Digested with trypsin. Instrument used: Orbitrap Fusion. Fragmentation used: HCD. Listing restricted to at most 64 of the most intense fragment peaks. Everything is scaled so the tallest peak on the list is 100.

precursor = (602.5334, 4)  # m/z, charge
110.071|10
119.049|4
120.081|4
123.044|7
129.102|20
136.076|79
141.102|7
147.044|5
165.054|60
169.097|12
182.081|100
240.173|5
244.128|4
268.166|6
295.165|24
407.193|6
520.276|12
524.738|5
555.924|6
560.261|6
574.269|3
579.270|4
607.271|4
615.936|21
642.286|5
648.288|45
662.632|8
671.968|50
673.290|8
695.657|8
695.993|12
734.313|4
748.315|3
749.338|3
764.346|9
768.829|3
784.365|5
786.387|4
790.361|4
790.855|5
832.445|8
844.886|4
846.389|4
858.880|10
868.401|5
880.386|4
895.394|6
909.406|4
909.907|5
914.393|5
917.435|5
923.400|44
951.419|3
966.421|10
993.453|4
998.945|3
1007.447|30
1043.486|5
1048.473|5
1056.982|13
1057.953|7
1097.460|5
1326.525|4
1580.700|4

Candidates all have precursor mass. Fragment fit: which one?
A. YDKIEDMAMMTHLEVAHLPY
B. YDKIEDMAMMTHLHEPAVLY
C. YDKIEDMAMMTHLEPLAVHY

Answer: B

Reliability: firm, 99%
What each peak is: 182.081 is y1 | 295.165 is y2 | 407.193 is b3 | 520.276 is b4 | 764.346 is b6 | 895.394 is b7 | 966.421 is b8 | 1097.460 is b9 | 858.880 is b14++ | 923.400 is b15++ | 615.936 is b15+++ | 648.288 is b16+++ | 1007.447 is b17++ | 671.968 is b17+++ | 1056.982 is b18++ | 914.393 is b15-H2O++ | 1048.473 is b18-NH3++ | 141.102 is int. PA-CO | 169.097 is int. PA | 244.128 is int. DK | 268.166 is int. PAV | 110.071 is immonium H | 136.076 is immonium Y